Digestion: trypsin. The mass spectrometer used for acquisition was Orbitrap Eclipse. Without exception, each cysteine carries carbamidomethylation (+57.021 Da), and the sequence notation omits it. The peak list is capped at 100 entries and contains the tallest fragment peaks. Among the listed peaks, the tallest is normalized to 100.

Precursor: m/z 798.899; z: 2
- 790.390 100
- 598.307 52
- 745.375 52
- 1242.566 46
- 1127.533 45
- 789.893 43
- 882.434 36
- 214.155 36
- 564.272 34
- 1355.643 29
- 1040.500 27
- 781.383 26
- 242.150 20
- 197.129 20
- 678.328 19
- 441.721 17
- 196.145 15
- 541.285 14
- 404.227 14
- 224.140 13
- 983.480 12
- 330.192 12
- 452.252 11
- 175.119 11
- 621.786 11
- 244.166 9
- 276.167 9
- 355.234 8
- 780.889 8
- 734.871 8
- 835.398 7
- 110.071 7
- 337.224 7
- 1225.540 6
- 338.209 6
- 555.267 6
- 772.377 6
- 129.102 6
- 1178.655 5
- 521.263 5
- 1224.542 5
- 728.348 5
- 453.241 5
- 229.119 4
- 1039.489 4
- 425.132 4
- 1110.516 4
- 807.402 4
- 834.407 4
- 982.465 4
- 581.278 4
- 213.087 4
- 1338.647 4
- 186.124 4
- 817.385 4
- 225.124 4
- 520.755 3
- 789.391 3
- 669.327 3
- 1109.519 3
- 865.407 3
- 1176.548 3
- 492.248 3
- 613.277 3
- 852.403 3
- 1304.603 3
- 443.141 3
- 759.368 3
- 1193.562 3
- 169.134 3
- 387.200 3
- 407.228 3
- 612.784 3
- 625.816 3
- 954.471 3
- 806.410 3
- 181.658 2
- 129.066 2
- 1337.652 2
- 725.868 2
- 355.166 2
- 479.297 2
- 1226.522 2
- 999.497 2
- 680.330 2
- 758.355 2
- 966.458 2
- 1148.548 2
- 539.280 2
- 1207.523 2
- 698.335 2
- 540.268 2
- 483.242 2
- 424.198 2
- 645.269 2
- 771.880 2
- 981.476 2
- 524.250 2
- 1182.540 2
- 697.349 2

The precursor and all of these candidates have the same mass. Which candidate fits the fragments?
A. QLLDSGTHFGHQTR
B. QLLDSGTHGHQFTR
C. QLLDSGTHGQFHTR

Option A.

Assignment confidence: 99%
Annotated peaks: 110.071 (imm H) | 175.119 (y1) | 214.155 (a2) | 224.140 (b2-H2O) | 225.124 (b2-NH3) | 229.119 (int(LD)) | 242.150 (b2) | 276.167 (y2) | 337.224 (b3-H2O) | 338.209 (b3-NH3) | 355.234 (b3) | 387.200 (y3-NH3) | 404.227 (y3) | 441.721 (y7^2+) | 452.252 (b4-H2O) | 483.242 (y8-H2O^2+) | 492.248 (y8^2+) | 520.755 (y9^2+) | 539.280 (b5-H2O) | 540.268 (b5-NH3) | 541.285 (y4) | 555.267 (y10-H2O^2+) | 564.272 (y10^2+) | 581.278 (y5-NH3) | 598.307 (y5) | 612.784 (y11-H2O^2+) | 613.277 (y11-NH3^2+) | 621.786 (y11^2+) | 669.327 (y12-H2O^2+) | 678.328 (y12^2+) | 697.349 (b7-H2O) | 698.335 (b7-NH3) | 725.868 (y13-H2O^2+) | 728.348 (y6-NH3) | 734.871 (y13^2+) | 745.375 (y6) | 789.893 (prec-H2O^2+) | 790.390 (prec-NH3^2+) | 834.407 (b8-H2O) | 835.398 (b8-NH3) | 865.407 (y7-NH3) | 882.434 (y7) | 966.458 (y8-NH3) | 981.476 (b9-H2O) | 982.465 (b9-NH3) | 983.480 (y8) | 999.497 (b9) | 1039.489 (b10-NH3) | 1040.500 (y9) | 1109.519 (y10-H2O) | 1110.516 (y10-NH3) | 1127.533 (y10) | 1176.548 (b11-NH3) | 1193.562 (b11) | 1224.542 (y11-H2O) | 1225.540 (y11-NH3) | 1242.566 (y11) | 1304.603 (b12-NH3) | 1355.643 (y12)